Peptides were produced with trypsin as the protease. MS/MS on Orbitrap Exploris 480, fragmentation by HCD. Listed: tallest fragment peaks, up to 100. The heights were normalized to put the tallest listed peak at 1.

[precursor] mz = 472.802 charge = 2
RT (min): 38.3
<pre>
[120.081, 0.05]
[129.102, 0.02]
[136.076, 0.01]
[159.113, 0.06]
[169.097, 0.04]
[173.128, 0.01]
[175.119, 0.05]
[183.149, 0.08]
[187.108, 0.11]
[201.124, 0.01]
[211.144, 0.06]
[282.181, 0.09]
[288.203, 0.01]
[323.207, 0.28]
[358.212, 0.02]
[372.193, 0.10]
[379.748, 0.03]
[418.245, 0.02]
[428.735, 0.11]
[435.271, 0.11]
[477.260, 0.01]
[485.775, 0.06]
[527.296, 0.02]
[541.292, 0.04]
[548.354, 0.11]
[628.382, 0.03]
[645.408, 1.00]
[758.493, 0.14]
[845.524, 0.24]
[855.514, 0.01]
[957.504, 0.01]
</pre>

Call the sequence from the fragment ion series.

With m/z 472.802 and charge 2+, the precursor has a neutral mass of 943.589 Da.

y series from the C-terminal end, starting value H2O + H+ (19.018):
y1 175.119: +156.101 = R
y2 288.203: +113.084 = L/I
y3 435.271: +147.068 = F
y4 548.354: +113.083 = L/I
y5 645.408: +97.054 = P
y6 758.493: +113.085 = L/I
y7 845.524: +87.031 = S
Beyond the last y ion, up to the whole peptide (MH+): 99.07 = V

The spectrum matches VSLPLFIR, whose calculated mass is 943.585 Da. The steps do not tell L from I, so the letters chosen there are not shown by the ladders.

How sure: high
Peaks accounted for: y5 = 645.408 | y5++ = 323.207 | y7 = 845.524 | y6 = 758.493 | y4 = 548.354 | y3 = 435.271 | b2 = 187.108 | b3-H2O = 282.181 | LP-CO internal = 183.149 | LP internal = 211.144 | a2 = 159.113 | y1 = 175.119 | F immonium = 120.081 | b2-H2O = 169.097 | y5-NH3 = 628.382 | y6++ = 379.748 | PLF internal = 358.212 | y3-NH3 = 418.245 | y2 = 288.203 | SL-CO internal = 173.128 | SL internal = 201.124